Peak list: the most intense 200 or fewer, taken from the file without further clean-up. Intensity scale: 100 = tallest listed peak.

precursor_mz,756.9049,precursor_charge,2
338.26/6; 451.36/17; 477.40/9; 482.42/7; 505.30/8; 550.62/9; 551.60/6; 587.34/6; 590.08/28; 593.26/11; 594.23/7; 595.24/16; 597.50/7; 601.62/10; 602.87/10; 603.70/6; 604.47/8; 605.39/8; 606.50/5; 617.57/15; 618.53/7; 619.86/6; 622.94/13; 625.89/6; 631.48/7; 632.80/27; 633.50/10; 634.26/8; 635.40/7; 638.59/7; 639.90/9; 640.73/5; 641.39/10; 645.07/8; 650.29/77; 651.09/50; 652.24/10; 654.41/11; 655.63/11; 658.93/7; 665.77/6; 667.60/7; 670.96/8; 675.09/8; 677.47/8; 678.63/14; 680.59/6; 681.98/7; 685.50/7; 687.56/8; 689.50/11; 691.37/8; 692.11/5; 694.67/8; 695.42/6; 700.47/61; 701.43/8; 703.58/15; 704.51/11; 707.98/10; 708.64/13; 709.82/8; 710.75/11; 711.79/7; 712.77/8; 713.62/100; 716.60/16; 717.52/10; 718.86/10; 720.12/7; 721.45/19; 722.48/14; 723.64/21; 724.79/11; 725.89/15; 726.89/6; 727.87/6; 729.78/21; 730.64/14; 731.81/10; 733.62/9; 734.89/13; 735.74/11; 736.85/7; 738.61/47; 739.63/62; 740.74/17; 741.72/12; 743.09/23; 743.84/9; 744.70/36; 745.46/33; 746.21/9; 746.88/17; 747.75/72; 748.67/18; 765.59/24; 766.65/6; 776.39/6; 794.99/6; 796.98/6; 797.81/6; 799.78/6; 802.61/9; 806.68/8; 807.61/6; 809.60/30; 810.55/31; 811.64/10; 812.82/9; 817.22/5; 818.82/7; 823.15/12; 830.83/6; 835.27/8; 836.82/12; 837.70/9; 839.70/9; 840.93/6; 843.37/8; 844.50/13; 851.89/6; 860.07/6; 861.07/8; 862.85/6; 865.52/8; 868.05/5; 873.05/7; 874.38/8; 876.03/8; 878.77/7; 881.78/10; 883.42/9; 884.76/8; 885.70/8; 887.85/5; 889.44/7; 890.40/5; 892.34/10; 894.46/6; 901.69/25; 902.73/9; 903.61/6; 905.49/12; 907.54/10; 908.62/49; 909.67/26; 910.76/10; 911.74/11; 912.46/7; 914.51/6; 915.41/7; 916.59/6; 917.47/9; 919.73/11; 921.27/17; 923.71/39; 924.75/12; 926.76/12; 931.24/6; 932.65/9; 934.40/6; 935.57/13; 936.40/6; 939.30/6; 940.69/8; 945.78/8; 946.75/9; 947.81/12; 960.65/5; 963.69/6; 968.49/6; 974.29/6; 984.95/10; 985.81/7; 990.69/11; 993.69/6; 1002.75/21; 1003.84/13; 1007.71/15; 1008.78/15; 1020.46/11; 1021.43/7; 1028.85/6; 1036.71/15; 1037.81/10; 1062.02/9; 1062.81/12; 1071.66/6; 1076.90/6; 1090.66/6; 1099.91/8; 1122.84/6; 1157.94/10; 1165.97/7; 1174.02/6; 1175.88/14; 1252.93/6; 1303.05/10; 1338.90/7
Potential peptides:
1. YALELSASQVLYR, probability 90%
Modifications: none
Molecular formula: C69H109N17O21
Share of listed intensity explained: 11%
Cleavages seen: 9 of 12
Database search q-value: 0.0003
Order taken from the database: Y1-E4
Annotated peaks: y(2)+ 338.26, y(3)+ 451.36, b(4)+ 477.40, y(4)+ 550.62, b(6)+ 677.47, y(5)+ 678.63, p-H2O++ 747.75, y(6)+ 765.59, y(6)+ isotope 766.65, y(8)+ 923.71, y(8)+ isotope 924.75, b(9)+ 963.69, y(9)+ 1036.71, y(9)+ isotope 1037.81, b(10)+ 1062.81, b(11)+ 1175.88, b(12)+ 1338.90

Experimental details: The sample originates from Selaginella moellendorffii. Recorded for this sample: run type: fraction series; material: green tissue; extract: native protein extract, size exclusion chromatography; fraction: SEC fraction 06. Proteins were cut into peptides with trypsin. Instrument = Orbitrap Fusion Lumos. MS2 resolution: low (0.5 m/z tolerance).